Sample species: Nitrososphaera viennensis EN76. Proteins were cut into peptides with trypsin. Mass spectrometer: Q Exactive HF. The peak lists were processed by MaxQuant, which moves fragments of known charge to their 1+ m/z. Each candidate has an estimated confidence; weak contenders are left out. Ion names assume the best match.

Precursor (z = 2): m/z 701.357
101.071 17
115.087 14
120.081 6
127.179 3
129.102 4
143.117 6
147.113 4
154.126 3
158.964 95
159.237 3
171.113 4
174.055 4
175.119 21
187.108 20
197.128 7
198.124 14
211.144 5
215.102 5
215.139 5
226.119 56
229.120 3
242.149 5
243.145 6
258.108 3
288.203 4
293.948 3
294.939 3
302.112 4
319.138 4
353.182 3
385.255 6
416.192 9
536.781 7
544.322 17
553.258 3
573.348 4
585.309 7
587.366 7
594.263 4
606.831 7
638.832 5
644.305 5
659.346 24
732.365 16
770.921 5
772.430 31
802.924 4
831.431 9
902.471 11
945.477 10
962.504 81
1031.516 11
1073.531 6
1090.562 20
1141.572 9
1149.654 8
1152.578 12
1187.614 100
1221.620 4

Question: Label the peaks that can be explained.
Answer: 175.119 y1; 288.203 y2; 544.322 y4; 659.346 y5; 772.430 y6; 962.504 y7; 1090.562 y8; 1187.614 y9; 215.102 b2; 945.477 y7-NH3; 1073.531 y8-NH3; 536.781 y8-H2O++; 585.309 y9-H2O++; 187.108 a2; 197.128 internal VP; 198.124 internal PQ-CO; 226.119 internal PQ; 229.120 internal LD; 242.149 internal QI; 319.138 internal QW[Trp->Kynurenin]; 416.192 internal PQW[Trp->Kynurenin]; 644.305 internal PQW[Trp->Kynurenin]LD; 101.071 Imm-Q

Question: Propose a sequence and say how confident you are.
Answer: DVPQW[Trp->Kynurenin]LDQQIR - 90%

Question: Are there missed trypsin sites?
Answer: There are none.

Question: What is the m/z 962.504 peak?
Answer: Ion y7 is the peak at m/z 962.504: the last 7 residues (WLDQQIR), charge 1+.